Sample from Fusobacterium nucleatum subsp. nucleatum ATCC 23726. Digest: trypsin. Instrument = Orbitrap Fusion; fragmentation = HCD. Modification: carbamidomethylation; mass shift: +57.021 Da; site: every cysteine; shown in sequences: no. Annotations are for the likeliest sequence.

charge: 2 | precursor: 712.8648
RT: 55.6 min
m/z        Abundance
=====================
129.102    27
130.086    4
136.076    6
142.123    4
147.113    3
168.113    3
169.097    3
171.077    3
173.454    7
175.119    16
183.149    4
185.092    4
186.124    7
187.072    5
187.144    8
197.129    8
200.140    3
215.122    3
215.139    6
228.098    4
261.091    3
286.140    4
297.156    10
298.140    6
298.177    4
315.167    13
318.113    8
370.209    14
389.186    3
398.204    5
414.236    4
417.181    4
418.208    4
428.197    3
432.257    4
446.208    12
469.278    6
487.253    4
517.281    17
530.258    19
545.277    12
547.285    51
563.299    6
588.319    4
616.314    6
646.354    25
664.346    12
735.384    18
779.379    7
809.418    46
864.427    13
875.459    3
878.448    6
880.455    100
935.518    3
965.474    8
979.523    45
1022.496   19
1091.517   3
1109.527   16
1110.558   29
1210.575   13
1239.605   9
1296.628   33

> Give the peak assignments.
{"y1+": 175.119, "y5+": 547.285, "y6+": 646.354, "y7+": 809.418, "y8+": 880.455, "y9+": 979.523, "y10+": 1110.558, "y11+": 1239.605, "y12+": 1296.628, "b2+": 186.124, "b3+": 315.167, "b4+": 446.208, "b5+": 545.277, "b6+": 616.314, "b7+": 779.379, "b8+": 878.448, "y5-NH3+": 530.258, "b2-H2O+": 168.113, "b2-NH3+": 169.097, "b3-H2O+": 297.156, "b3-NH3+": 298.140, "b4-H2O+": 428.197, "a5+": 517.281, "a6+": 588.319, "PS internal": 185.092, "GE internal": 187.072, "VP internal": 197.129, "EM internal": 261.091, "PST internal": 286.140, "GEM internal": 318.113, "GEMV internal": 417.181, "imm Y": 136.076}

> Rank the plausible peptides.
KGEMVAYVPSTSR
Probability correct: 99%
Likely also present: LTTSGTEATMSAVR [z=2] - b2+ 215.139, y4+ 432.257, y5+ 563.299, y6+ 664.346, y7+ 735.384, y8+ 864.427, y9+ 965.474, y10+ 1022.496, y11+ 1109.527, y12+ 1210.575